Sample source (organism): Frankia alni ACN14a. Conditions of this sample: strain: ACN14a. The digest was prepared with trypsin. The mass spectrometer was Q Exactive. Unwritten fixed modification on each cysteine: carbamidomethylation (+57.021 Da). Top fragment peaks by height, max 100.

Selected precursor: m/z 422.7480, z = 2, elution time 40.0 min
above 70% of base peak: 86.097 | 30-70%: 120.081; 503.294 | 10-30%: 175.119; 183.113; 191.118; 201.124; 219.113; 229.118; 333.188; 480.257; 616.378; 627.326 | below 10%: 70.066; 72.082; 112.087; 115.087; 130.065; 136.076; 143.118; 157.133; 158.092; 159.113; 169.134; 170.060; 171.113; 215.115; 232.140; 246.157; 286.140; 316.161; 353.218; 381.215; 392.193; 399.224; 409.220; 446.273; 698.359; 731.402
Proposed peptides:
* LDLGITGR, 0.99
Formula: C36H65N11O12
Precursor error: +0.0 ppm
Share of listed intensity explained: 60%
Bond coverage: 7 of 7
From protein: ATP phosphoribosyltransferase (hisG, Q0RBH3)
Organism: Frankia alni
Measured neutral mass: 843.481 Da
Explained peaks:
| m/z | ion |
|---|---|
| 86.097 | immonium L/I |
| 112.087 | immonium R-17 |
| 143.118 | internal LG-28 |
| 158.092 | y1-17 |
| 171.113 | internal LG |
| 175.119 | y1 |
| 201.124 | a2 |
| 215.115 | y2-17 |
| 229.118 | b2 |
| 232.140 | y2 |
| 286.140 | internal DLG |
| 316.161 | y3-17 |
| 333.188 | y3 |
| 381.215 | b4-18 |
| 399.224 | b4 |
| 446.273 | y4 |
| 503.294 | y5 |
| 616.378 | y6 |
| 731.402 | y7 |